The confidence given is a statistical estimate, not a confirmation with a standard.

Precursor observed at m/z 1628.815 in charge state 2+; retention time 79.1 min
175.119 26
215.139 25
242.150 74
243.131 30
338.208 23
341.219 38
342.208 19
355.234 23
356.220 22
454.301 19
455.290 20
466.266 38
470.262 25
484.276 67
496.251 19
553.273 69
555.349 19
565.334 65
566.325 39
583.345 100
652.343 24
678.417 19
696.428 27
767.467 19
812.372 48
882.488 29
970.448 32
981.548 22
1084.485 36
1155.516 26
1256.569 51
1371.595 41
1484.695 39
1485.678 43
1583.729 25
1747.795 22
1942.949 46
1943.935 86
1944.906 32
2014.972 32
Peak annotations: 583.345 -> b5, 242.150 -> int(LQ), 553.273 -> y5, 484.276 -> b4, 565.334 -> b5-H2O, 1256.569 -> y12, 812.372 -> y7, 1942.949 -> y18, 1371.595 -> y13, 566.325 -> b5-NH3, 1484.695 -> y14, 466.266 -> b4-H2O, 341.219 -> int(LQV), 1084.485 -> y10, 970.448 -> y9, 243.131 -> b2, 882.488 -> b8, 696.428 -> b6, 175.119 -> y1, 1155.516 -> y11, 1583.729 -> y15, 215.139 -> a2, 652.343 -> y6, 355.234 -> int(ILQ), 338.208 -> b3-H2O, 356.220 -> b3, 981.548 -> b9, 767.467 -> b7, 496.251 -> y4, 555.349 -> a5, 678.417 -> b6-H2O, 454.301 -> int(ILQV)
Ranked matches:
1. EILQVLADVFDAPVYVIDTANSAC[Carbamidomethyl]VGSAYR, probability 99%
Elemental formula: C145H226N36O47S
Bonds covered: 21 of 29
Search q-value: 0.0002
Protein: Xylulose kinase (XYLB, O75191)
Location: 447-476
Species: Homo sapiens
Observed mass: 3255.615 Da

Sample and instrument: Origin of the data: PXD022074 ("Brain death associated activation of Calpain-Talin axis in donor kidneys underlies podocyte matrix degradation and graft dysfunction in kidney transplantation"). Organism of origin: Homo sapiens. Sample conditions: run type: fraction series; material: kidney cortex biopsy, pooled; fraction: gel slice 13. The digest was prepared with trypsin. Instrument used: Q Exactive HF.